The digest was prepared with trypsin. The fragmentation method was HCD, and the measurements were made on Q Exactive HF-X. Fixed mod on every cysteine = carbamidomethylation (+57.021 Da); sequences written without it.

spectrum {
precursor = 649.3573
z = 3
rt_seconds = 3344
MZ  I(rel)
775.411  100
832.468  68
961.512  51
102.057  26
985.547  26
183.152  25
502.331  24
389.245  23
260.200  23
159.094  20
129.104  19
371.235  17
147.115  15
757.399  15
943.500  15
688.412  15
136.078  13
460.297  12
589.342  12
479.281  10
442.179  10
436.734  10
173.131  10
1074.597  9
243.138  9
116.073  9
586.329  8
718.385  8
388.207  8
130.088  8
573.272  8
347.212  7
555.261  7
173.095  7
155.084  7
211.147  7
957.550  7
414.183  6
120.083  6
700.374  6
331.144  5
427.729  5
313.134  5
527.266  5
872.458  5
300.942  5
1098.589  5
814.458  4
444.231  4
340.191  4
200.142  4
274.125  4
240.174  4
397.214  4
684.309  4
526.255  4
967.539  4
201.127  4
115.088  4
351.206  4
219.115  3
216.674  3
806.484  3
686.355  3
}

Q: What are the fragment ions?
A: 147.115 (y1 +K), 260.200 (y2 +L), 389.245 (y3 +E), 502.331 (y4 +I), 688.412 (y5 +W), 832.468 (y7 +GS), 961.512 (y8 +E), 1074.597 (y9 +I), 586.329 (y10++ +P), 200.142 (b2 +KA), 347.212 (b3 +F), 460.297 (b4 +L), 589.342 (b5 +E), 718.385 (b6 +E), 775.411 (b7 +G), 388.207 (b7++), 872.458 (b8 +P), 436.734 (b8++), 985.547 (b9 +I), 129.104 (y1-H2O), 130.088 (y1-NH3), 371.235 (y3-H2O), 814.458 (y7-H2O), 943.500 (y8-H2O), 700.374 (b6-H2O), 757.399 (b7-H2O), 427.729 (b8-H2O++), 967.539 (b9-H2O), 957.550 (a9), 155.084 (internal GP), 183.152 (internal PI-CO), 211.147 (internal PI), 219.115 (internal AF), 243.138 (internal LE), 313.134 (internal GSW-H2O), 331.144 (internal GSW), 340.191 (internal PIE), 397.214 (internal EGPI), 444.231 (internal GSWI), 102.057 (immonium E), 120.083 (immonium F), 159.094 (immonium W)

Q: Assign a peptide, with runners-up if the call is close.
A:
1. KAFLEEGPIEGSWIELK 0.99

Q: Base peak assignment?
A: The signal at m/z 775.411 is annotated b7: the first 7 residues (KAFLEEG), charge 1+.

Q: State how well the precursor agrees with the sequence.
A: Using the theoretical m/z of 649.3472, one obtains an error of +15.6 ppm.

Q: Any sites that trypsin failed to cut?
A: The peptide has 1, after K1.

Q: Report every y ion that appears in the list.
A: y1, y2, y3, y4, y5, y7, y8, y9 and y10.